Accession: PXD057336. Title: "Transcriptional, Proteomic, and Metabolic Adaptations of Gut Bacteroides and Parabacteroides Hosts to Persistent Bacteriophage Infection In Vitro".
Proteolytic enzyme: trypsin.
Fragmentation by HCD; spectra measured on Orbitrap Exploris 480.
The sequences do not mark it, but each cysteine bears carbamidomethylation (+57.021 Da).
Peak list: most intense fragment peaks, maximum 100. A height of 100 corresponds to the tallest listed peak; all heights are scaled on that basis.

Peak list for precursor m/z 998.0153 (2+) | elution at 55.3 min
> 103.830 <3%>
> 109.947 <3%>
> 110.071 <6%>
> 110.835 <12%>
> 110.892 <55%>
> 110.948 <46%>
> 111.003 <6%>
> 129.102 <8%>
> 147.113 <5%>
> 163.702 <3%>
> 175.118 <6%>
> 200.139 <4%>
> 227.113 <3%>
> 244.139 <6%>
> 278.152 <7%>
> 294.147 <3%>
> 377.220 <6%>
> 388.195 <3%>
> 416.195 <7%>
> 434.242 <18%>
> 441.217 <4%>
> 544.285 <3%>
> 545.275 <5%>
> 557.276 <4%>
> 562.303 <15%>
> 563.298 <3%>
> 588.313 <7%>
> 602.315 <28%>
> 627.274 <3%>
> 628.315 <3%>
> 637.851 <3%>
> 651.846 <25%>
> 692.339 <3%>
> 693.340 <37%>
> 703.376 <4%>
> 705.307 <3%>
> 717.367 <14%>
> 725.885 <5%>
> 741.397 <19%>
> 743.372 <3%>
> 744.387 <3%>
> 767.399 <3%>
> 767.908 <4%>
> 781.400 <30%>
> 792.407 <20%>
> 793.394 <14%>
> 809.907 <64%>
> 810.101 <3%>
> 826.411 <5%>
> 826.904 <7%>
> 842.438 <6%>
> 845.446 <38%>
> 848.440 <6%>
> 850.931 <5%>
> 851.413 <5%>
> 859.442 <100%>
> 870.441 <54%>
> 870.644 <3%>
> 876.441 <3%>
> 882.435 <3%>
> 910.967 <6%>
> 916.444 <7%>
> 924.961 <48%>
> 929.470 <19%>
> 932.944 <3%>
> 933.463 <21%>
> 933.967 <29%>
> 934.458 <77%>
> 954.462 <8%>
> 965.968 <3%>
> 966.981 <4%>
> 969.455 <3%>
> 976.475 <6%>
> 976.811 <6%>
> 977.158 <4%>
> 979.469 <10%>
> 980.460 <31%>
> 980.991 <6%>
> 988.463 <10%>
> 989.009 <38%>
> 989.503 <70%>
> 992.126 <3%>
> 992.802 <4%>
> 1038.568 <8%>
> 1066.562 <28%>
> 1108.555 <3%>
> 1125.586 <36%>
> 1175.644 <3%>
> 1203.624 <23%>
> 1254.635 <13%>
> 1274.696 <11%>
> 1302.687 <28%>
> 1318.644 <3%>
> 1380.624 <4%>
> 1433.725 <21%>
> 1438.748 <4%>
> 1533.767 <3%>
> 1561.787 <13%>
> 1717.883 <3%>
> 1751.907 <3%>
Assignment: SRGQQAIEPVHVMQGVMK 99%
Modifications: none | Theoretical neutral mass: 1994.0190 Da | Precursor error: -1.5 ppm | Matched intensity: 62% | Bond coverage: 13 of 17 | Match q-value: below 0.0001 | Neutral mass: 1994.016 Da
Peak identities: y1 147.113; y2 278.152; y3 377.220; y4 434.242; y5 562.303; y6 693.340; y7 792.407; y8 929.470; y10 1125.586; y10++ 563.298; y11 1254.635; y13 1438.748; y16 1751.907; y16++ 876.441; b2 244.139; b5 557.276; b6 628.315; b7 741.397; b8 870.441; b10 1066.562; b11 1203.624; b11++ 602.315; b12 1302.687; b12++ 651.846; b13 1433.725; b13++ 717.367; b14 1561.787; b14++ 781.400; b15++ 809.907; b16 1717.883; b16++ 859.442; b17++ 924.961; y1-H2O 129.102; y5-NH3 545.275; y10-NH3 1108.555; b2-NH3 227.113; b16-NH3++ 850.931; b17-NH3++ 916.444; a10 1038.568; a12 1274.696; p-H2O++ 989.009; p-NH3++ 989.503; int VMQG 416.195; immonium H 110.071